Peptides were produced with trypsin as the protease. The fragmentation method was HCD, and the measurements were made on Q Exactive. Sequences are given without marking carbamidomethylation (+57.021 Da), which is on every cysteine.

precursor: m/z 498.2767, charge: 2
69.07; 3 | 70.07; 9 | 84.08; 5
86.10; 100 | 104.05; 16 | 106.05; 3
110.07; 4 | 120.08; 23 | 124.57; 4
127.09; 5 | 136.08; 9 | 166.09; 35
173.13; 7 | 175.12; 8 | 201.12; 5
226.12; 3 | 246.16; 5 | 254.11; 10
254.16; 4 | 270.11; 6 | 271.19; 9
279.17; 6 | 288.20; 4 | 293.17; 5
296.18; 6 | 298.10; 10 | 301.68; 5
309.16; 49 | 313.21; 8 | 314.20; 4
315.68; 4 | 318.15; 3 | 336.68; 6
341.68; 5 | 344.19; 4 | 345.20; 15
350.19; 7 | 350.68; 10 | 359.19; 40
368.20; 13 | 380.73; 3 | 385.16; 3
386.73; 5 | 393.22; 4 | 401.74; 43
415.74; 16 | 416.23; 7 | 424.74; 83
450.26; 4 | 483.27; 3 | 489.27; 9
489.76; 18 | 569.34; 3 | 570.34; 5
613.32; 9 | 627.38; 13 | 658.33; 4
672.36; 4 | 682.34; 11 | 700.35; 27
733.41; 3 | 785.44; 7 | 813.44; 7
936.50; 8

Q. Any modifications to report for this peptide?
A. No, nothing to report.

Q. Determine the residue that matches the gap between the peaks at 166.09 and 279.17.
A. For a gap of 113.08, the match is leucine or isoleucine (L/I), with residue mass 113.08.

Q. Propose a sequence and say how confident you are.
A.
#1 RRPGYSIF: 0.95

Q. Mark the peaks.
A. imm L/I = 86.10; b(6)²⁺ = 359.19; y(1) = 166.09; b(6)-NH3 = 700.35; imm F = 120.08; p-NH3²⁺ = 489.76; b(7)²⁺ = 415.74; b(6)-NH3²⁺ = 350.68; b(5)-NH3 = 613.32; imm Y = 136.08; imm P = 70.07; p-H2O²⁺ = 489.27; b(2) = 313.21; b(6)-H2O²⁺ = 350.19; int. SI-CO = 173.13; b(7)-NH3 = 813.44; y(2) = 279.17; b(2)-NH3 = 296.18; int. SI = 201.12; int. RP = 254.16; b(4)-NH3 = 450.26; b(5)²⁺ = 315.68; int. PGY = 318.15

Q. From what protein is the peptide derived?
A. Chorismate synthase (aroC, Q6LXL7), residues 46 to 53.

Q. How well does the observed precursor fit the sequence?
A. The calculated m/z equals 498.2747; accordingly, the error equals +4.0 ppm.

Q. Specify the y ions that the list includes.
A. y1 and y2.

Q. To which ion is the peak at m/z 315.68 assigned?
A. What appears at m/z 315.68 is b(5)²⁺, namely the first 5 residues (RRPGY), charge 2+.